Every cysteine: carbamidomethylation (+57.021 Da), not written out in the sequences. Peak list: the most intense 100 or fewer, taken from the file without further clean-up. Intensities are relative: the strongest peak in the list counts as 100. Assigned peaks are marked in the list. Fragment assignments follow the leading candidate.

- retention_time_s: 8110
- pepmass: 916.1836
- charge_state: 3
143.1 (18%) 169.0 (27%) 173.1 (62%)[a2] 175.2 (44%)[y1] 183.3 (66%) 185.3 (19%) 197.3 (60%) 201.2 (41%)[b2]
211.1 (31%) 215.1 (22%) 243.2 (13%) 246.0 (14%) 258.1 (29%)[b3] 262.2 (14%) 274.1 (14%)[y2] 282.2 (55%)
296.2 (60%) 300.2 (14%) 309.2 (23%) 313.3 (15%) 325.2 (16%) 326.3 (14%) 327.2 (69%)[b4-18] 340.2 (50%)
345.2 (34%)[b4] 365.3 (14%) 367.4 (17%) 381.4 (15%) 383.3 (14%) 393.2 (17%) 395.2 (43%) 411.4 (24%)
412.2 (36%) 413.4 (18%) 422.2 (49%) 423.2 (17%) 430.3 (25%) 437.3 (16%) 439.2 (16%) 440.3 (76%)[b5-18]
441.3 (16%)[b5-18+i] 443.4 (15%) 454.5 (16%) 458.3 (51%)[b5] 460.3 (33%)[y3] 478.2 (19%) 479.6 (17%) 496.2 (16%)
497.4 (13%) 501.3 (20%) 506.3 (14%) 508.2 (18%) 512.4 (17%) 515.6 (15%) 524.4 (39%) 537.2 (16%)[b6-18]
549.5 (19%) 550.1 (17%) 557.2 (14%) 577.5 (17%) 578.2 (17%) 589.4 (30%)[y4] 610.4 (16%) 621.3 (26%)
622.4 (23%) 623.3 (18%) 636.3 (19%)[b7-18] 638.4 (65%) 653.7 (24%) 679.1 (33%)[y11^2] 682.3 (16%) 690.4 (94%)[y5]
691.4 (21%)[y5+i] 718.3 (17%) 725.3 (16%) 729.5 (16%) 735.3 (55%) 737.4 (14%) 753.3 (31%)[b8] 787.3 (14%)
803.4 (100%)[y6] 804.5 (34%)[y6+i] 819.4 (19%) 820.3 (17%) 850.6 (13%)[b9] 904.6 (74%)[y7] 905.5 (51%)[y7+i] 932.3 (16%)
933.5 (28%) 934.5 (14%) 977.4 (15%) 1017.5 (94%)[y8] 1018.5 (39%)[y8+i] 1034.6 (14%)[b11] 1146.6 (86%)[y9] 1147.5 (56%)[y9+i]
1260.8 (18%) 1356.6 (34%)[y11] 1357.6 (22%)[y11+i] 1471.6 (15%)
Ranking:
1. SLGSLPVVPLALENPIELTLTEWVR (99%)
Modified residues: none | Molecular formula: C127H208N30O37 | Monoisotopic mass: 2745.5317 Da | Error: -1.0 ppm | Matched intensity: 45% | Backbone bonds with an ion: 17 of 24 | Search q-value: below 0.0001 | Residues the ladder does not order: S1-L2, P6-V8, L10-A11, L12-N14, P15-I16

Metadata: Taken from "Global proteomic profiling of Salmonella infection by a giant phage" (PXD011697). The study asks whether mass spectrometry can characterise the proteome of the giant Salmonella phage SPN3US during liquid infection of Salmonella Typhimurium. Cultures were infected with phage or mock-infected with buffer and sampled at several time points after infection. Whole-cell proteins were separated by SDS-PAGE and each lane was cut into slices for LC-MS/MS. Conditions of this sample: organism: Salmonella enterica serovar Typhimurium; material: cells; medium: M9CA medium with glucose. The digestion used trypsin. Recorded on Orbitrap Fusion Lumos. Low-resolution MS/MS; allow 0.5 m/z on fragment masses.